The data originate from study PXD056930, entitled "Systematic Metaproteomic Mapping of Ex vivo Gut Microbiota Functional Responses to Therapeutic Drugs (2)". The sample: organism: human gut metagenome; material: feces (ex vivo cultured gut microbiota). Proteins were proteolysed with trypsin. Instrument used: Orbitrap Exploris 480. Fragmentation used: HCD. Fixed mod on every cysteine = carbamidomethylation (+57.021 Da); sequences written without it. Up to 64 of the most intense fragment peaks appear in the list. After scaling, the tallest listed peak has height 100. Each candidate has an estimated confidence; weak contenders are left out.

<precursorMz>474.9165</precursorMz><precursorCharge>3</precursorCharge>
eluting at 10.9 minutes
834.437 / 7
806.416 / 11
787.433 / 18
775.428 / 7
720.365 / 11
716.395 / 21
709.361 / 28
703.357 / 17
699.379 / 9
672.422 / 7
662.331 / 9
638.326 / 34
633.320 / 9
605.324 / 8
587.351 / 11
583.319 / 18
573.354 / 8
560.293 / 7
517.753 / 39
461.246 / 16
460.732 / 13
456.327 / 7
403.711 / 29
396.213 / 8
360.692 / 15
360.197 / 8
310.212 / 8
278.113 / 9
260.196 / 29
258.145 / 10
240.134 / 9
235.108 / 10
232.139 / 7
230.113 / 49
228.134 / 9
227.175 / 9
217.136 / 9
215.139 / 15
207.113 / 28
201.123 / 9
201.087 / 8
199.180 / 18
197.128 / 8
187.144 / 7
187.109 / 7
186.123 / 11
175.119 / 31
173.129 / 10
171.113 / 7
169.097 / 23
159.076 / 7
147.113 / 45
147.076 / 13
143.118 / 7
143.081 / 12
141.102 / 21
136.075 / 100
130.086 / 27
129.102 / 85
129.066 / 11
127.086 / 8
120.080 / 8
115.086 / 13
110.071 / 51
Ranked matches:
- RVPTEHAENIEK (confidence 0.99)
Matched intensity: 30%; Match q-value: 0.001; Stretches of unproven order: R1-E5, I10-E11
Labelled peaks:
ion	m/z
immonium H	110.071
b2-NH3 2+	120.080
y1-H2O	129.102
y1-NH3	130.086
y1	147.113
y2-H2O	258.145
b6 2+	360.692
b7 2+	396.213
b8 2+	460.732
b9 2+	517.753
b5	583.319
y6	703.357